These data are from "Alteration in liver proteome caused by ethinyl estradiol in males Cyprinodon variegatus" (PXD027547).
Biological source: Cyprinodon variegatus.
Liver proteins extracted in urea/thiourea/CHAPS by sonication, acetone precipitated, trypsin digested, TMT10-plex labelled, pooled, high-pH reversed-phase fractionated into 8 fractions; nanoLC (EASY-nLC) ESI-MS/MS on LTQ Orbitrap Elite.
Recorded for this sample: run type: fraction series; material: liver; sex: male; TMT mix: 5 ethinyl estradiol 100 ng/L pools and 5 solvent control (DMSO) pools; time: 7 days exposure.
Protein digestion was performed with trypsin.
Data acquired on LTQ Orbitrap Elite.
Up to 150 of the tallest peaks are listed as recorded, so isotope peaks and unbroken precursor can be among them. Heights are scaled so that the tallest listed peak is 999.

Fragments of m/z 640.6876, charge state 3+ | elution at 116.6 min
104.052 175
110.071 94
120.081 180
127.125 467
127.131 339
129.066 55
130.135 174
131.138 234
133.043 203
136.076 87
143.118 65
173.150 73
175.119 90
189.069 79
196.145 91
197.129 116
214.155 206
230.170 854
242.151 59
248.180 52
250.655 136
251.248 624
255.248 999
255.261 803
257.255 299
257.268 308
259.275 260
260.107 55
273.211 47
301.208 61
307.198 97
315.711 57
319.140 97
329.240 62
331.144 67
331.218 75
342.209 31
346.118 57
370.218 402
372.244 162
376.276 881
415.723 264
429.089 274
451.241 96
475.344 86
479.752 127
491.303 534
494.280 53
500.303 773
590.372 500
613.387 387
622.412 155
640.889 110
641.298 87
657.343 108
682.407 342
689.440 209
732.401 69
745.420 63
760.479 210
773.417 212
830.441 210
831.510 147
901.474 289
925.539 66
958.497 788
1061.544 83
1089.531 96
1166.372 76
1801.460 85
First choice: (tmt)-AAQIC(cam)GAGMAAVVDK(tmt)
Reliability: 50%
Not ruled out: (tmt)-AAQLC(cam)GAGMAAVVDK(tmt) - 50%
Mass alone cannot separate the I and L versions.
Measured neutral mass: 1919.041 Da
Fragment annotation, taking the likeliest candidate: {"376.276": "y1", "491.303": "y2", "590.372": "y3", "689.440": "y4", "760.479": "y5", "831.510": "y6", "301.208": "b1", "372.244": "b2", "500.303": "b3", "613.387": "b4", "773.417": "b5", "830.441": "b6", "901.474": "b7", "958.497": "b8", "1089.531": "b9", "273.211": "a1", "745.420": "a5", "1061.544": "a9", "242.151": "internal AAV", "260.107": "internal AGM", "331.144": "internal IC(cam)G", "346.118": "internal C(cam)GAG", "104.052": "imm M", "133.043": "imm C(cam)", "230.170": "cleaved tag", "127.125": "reporter", "127.131": "reporter", "130.135": "reporter", "131.138": "reporter"}